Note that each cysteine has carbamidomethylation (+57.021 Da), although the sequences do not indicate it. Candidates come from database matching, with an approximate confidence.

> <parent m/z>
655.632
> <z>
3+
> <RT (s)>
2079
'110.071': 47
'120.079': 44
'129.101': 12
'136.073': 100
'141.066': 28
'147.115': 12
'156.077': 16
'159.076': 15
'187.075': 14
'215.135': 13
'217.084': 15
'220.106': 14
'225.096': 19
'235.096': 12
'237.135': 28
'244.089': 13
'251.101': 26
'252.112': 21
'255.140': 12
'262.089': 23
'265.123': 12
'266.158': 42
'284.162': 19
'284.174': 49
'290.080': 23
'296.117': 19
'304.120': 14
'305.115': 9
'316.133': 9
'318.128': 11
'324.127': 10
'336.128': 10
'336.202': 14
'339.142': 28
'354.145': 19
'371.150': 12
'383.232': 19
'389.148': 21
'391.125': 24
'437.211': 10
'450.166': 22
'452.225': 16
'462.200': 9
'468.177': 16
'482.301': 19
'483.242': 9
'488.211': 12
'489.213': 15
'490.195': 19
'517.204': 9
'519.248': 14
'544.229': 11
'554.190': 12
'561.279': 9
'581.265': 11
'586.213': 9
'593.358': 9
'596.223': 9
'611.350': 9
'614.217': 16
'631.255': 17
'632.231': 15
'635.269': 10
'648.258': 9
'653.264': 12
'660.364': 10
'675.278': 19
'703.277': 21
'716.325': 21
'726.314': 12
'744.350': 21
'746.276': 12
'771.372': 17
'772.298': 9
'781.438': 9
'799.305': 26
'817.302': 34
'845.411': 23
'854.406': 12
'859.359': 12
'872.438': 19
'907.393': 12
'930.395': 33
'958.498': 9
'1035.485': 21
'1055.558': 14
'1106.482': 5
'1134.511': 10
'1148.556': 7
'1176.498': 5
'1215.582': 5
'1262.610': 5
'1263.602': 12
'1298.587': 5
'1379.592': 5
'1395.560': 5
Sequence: ADYESHNLYTCEVVHK [99%]
Modifications: only the fixed ones
Matched intensity: 38%
Bonds covered: 10 of 15
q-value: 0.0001
Peak identities: 147.115: y1, 284.174: y2, 482.301: y4, 611.350: y5, 771.372: y6, 872.438: y7, 1035.485: y8, 1148.556: y9, 1262.610: y10, 187.075: b2, 703.277: b6, 817.302: b7, 930.395: b8, 129.101: y1-H2O, 854.406: y7-H2O, 799.305: b7-H2O, 1176.498: b10-H2O, 159.076: a2, 336.202: int(VVH), 339.142: int(SHN), 389.148: int(CEV), 391.125: int(TCE), 452.225: int(SHNL), 490.195: int(TCEV), 517.204: int(YESH), 554.190: int(YTCE), 110.071: H immonium, 136.073: Y immonium

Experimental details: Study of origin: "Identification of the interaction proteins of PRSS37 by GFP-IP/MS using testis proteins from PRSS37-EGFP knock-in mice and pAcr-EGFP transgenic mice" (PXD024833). Sample species: Mus musculus. Conditions of this sample: material: testis; genotype: PRSS37-EGFP knock-in heterozygous; extract: anti-GFP immunoprecipitation. For digestion, trypsin was used. Spectra from TripleTOF 5600.